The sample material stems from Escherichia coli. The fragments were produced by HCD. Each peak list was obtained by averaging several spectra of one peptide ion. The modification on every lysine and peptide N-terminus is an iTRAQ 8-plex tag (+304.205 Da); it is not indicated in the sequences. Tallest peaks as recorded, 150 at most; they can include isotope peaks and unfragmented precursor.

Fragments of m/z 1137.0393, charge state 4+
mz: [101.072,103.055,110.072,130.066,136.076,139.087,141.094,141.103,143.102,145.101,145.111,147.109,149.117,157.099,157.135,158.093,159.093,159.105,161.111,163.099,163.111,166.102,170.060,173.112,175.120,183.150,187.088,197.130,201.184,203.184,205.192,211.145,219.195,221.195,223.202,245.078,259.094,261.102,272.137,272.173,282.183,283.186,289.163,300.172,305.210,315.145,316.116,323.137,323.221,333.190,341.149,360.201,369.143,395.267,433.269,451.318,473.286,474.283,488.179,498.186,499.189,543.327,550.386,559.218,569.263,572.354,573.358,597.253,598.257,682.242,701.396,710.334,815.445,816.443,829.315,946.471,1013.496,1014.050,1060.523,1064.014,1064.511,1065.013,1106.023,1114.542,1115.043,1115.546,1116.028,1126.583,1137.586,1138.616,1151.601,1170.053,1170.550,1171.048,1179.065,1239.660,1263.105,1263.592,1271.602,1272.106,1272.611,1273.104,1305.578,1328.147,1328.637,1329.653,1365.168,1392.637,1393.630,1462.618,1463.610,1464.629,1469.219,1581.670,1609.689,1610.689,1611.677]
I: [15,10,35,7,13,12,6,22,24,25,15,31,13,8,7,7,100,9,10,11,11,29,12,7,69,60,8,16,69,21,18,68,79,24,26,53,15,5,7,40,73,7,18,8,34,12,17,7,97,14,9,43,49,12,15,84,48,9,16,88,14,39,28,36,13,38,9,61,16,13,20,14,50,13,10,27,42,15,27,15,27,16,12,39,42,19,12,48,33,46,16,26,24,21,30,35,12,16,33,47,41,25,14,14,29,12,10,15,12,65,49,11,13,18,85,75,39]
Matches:
1) Q(pyro)AADEVLAGQHDDEFPLAIWQTGSGTQSNMNMNEVLANR (0.90)
PTMs: cyclisation to pyroglutamate on Q1
Source protein: Fumarate hydratase class II (fumC, P05042)
Organism: Escherichia coli
Stretches of unproven order: Q1-Q27, S28-M30
Ion assignments: 101.07 is immonium Q, 110.07 is immonium H, 158.09 is y1-NH3, 159.09 is immonium W, 175.12 is y1, 272.14 is y2-NH3, 289.16 is y2, 305.21 is intact tag, 360.20 is y3, 473.29 is y4, 474.28 is y4 M+1, 572.35 is y5, 573.36 is y5 M+1, 701.40 is y6, 815.45 is y7, 816.44 is y7 M+1, 946.47 is y8, 1060.52 is y9, 1392.64 is y12, 1393.63 is y12 M+1